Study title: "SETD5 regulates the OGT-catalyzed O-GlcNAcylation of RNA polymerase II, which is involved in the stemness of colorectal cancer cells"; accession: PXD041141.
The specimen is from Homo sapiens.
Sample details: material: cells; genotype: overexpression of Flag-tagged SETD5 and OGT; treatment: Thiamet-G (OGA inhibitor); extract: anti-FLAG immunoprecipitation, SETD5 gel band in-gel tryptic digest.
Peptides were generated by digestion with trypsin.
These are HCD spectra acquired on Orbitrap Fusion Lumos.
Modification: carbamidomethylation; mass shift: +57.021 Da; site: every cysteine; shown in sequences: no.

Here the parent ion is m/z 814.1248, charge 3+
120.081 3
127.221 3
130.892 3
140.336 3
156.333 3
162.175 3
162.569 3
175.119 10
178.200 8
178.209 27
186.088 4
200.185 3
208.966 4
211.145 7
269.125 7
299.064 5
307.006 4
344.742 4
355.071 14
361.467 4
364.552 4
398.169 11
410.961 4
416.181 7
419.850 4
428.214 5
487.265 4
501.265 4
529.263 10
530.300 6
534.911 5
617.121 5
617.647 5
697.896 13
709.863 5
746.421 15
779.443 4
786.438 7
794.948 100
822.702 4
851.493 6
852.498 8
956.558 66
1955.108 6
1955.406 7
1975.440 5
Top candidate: NATELPLLPPPPSLPTIGAETRR (90%)
Mods: none; Calculated mass: 2439.3486 Da; Bond coverage: 8 of 22; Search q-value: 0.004; Protein: Histone-lysine N-methyltransferase SETD5 (SETD5, Q9C0A6); Residues: 419-441; Neutral mass: 2439.353 Da; Termini: one end was not made by the enzyme
Ion assignments:
  175.119 y(1)
  186.088 b(2)
  211.145 int LP
  269.125 b(3)-H2O
  398.169 b(4)-H2O
  416.181 b(4)
  529.263 b(5)
  697.896 y(13)^2
  746.421 y(14)^2
  786.438 y(15)-NH3^2
  794.948 y(15)^2
  851.493 y(16)^2
  852.498 b(8)
  956.558 y(18)^2